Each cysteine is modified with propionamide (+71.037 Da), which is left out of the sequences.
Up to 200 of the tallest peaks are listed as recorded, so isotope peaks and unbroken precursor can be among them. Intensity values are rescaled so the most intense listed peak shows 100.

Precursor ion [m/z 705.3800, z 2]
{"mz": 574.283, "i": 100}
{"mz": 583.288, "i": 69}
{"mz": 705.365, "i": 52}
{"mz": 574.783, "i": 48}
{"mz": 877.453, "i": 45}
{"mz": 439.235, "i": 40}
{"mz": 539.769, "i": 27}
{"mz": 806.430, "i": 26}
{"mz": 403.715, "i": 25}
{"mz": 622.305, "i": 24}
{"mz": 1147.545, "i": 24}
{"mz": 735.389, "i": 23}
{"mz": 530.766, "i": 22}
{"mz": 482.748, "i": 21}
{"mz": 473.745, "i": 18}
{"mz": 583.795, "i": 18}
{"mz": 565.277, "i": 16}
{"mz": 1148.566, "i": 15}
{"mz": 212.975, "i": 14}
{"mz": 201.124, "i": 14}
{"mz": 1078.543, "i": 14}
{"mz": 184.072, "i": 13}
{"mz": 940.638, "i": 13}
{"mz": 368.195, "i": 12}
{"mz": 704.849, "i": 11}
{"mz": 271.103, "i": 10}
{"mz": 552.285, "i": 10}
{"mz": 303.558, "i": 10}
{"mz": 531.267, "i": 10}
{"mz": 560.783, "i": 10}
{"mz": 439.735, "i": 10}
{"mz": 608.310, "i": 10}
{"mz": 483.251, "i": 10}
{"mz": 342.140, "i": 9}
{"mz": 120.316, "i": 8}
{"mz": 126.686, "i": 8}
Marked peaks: b11-H2O²⁺ 574.283, b11²⁺ 583.288, b11-H2O²⁺ 13C 574.783, b8 877.453, b8²⁺ 439.235, b10²⁺ 539.769, b7 806.430, b7²⁺ 403.715, b5 622.305, b11-H2O 1147.545, b6 735.389, b10-H2O²⁺ 530.766, b9²⁺ 482.748, b9-H2O²⁺ 473.745, b11²⁺ 13C 583.795, b11-NH3 1148.566, SI internal 201.124, b10 1078.543, b6²⁺ 368.195, b10-H2O²⁺ 13C 531.267, b8²⁺ 13C 439.735, b9²⁺ 13C 483.251
Assignment: ARHQELAASNSIL - 99%
PTMs: none
Share of listed intensity explained: 76%
Backbone bonds with an ion: 7 of 12
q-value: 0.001
Source protein: Solute carrier family 26 member 1 (SLC26A1, A0A3Q1M3P2)
Protein positions: 833-845
Taxon: Bos taurus
Precursor neutral mass: 1408.745 Da

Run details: Material from Bos taurus was analysed. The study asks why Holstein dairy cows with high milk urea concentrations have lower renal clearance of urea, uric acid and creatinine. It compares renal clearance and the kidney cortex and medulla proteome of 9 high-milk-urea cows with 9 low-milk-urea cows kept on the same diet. Sample conditions: strain: German Holstein; material: kidney cortex and medulla; medium: total mixed ration, 15% crude protein. The peptides result from digestion with trypsin. Spectra from Q Exactive HF.